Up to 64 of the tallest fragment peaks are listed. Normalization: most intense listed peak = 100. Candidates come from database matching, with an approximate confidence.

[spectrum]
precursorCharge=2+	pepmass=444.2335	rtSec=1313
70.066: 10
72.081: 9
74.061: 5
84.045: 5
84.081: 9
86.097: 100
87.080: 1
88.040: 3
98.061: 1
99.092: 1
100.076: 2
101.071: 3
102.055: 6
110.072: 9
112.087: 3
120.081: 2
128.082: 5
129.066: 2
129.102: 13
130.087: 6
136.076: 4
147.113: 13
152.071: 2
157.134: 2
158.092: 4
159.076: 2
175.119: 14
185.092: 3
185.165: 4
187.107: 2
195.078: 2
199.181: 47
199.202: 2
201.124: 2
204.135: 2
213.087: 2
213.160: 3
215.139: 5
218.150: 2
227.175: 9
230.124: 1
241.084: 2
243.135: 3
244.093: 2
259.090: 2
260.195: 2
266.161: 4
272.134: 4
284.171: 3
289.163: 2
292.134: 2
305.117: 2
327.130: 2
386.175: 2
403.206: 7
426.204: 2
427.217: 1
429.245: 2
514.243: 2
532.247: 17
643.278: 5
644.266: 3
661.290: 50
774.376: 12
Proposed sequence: LLEENNR [98%]
Chemical formula: C36H62N12O14; Error: +1.8 ppm; Explained intensity: 67%; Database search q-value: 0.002; Neutral mass: 886.452 Da; Residues the ladder does not order: none
Peak identities:
immonium L/I	86.097
y5	661.290
a2	199.181
y4	532.247
y1	175.119
y6	774.376
b2	227.175
y3	403.206
immonium E	102.055
immonium E-18	84.045
y5-18	643.278
LE-28 internal	215.139
y1-17	158.092
y2-17	272.134
immonium R-17	112.087
LE internal	243.135
y5-17	644.266
y3-17	386.175
EN internal	244.093
EE-18 internal	241.084
y2	289.163
y4-18	514.243
EE internal	259.090

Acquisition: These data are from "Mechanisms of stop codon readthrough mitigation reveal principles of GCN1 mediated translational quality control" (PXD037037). The study covers Caenorhabditis elegans and Homo sapiens. Proteins were proteolysed with trypsin. Tandem mass spectra were obtained on Q Exactive HF by means of HCD fragmentation.